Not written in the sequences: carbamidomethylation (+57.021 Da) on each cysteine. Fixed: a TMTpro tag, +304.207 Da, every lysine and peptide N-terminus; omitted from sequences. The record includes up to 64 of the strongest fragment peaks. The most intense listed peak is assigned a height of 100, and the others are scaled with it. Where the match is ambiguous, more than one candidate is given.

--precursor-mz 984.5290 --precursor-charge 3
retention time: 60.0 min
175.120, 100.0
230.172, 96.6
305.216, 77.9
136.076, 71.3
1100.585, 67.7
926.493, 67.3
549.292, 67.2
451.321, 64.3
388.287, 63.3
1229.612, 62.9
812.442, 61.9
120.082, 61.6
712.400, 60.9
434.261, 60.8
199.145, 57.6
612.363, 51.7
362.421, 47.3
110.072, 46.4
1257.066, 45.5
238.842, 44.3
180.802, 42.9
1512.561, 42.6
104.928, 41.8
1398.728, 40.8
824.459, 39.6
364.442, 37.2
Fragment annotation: 136.076 -> immonium Y, 175.120 -> y1, 305.216 -> tag ion, 434.261 -> b1, 549.292 -> b2, 612.363 -> b5++, 712.400 -> b7++, 812.442 -> b9++, 926.493 -> b11++, 1100.585 -> y8, 1229.612 -> y9
Proposed peptide: EDKIEAEAEVELYYMILER (0.90)
Mods: only the fixed ones | Molecular formula: C120[13C]14H213N25[15N]4O42S | Monoisotopic mass: 2950.5495 Da | Error: +5.3 ppm | Intensity explained: 49% | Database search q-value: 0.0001 | Protein: N-alpha-acetyltransferase 25, NatB auxiliary subunit (Naa25, Q8BWZ3) | Residues: 187-205 | Taxon: Mus musculus | Neutral mass: 2950.565 Da

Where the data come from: Sample species: Mus musculus. Conditions of this sample: material: medial prefrontal cortex. The digest was prepared with trypsin. The experiment used Orbitrap Fusion Lumos as its mass spectrometer.